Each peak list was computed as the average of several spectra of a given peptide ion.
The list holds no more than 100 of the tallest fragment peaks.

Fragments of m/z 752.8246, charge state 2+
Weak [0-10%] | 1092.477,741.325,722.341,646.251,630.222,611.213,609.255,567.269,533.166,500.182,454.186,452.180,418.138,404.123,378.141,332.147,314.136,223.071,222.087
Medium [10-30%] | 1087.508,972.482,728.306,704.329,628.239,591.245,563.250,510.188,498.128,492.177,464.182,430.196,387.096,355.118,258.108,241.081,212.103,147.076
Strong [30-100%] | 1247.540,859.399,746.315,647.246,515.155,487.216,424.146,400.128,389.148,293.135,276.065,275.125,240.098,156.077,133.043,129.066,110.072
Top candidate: EQC(cam)DLLVC(cam)GHHH (0.99)
PTMs: carbamidomethylation on C3 and carbamidomethylation on C8
Molecular formula: C61H93N21O20S2
Matched intensity: 76%
Stretches of unproven order: E1-Q2
Interpreted peaks:
110.072,Imm-H
133.043,Imm-C(cam)
156.077,y1
240.098,b2-H2O
241.081,b2-NH3
258.108,b2
275.125,y2-H2O
276.065,int C(cam)D
293.135,y2
332.147,int GHH
355.118,int C(cam)GH
389.148,int C(cam)DL
400.128,b3-H2O
404.123,int QC(cam)D
418.138,b3
430.196,y3
454.186,int VC(cam)GH
487.216,y4
492.177,int C(cam)GHH
515.155,b4-H2O
533.166,b4
628.239,b5-H2O
646.251,b5
647.246,y5
741.325,b6-H2O
746.315,y6
859.399,y7
972.482,y8
1087.508,y9
1247.540,y10

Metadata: Derived from Escherichia coli. Ion dissociation was performed by HCD.